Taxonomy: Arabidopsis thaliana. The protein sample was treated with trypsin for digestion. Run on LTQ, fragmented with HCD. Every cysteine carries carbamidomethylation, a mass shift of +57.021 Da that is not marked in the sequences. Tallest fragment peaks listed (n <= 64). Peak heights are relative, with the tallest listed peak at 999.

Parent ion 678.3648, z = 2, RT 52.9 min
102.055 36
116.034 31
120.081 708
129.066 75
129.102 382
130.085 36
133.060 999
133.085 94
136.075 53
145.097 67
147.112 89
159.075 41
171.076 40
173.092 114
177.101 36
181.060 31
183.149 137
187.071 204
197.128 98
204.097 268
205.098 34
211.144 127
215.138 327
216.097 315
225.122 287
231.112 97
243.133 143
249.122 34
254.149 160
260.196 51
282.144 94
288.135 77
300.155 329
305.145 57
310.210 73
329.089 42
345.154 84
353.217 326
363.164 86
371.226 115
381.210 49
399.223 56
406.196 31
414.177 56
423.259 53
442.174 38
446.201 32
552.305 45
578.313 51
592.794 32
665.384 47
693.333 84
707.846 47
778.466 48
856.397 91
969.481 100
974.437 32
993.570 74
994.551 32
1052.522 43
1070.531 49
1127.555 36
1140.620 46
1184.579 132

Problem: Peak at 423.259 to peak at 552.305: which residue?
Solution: The gap equals 129.046 and corresponds to glutamate (E), which has a residue mass of 129.043.

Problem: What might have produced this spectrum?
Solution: TNFSQILEYIK [very strong, 99%]

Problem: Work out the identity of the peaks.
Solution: 102.055 imm E | 120.081 imm F | 129.102 y1-H2O | 130.085 y1-NH3 | 136.075 imm Y | 147.112 y1 | 216.097 b2 | 260.196 y2 | 345.154 b3-H2O | 363.164 b3 | 406.196 LEY internal | 423.259 y3 | 552.305 y4 | 665.384 y5 | 778.466 y6 | 1140.620 y9

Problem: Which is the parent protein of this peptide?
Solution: Biotin synthase, mitochondrial (BIO2, P54967), residues 151 to 161 (shared; other genes: 1).

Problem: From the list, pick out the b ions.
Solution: b2 and b3.

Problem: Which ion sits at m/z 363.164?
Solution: m/z 363.164 is due to b3, that is, the first 3 residues (TNF), charge 1+.

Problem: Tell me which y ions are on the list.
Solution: y1, y2, y3, y4, y5, y6 and y9.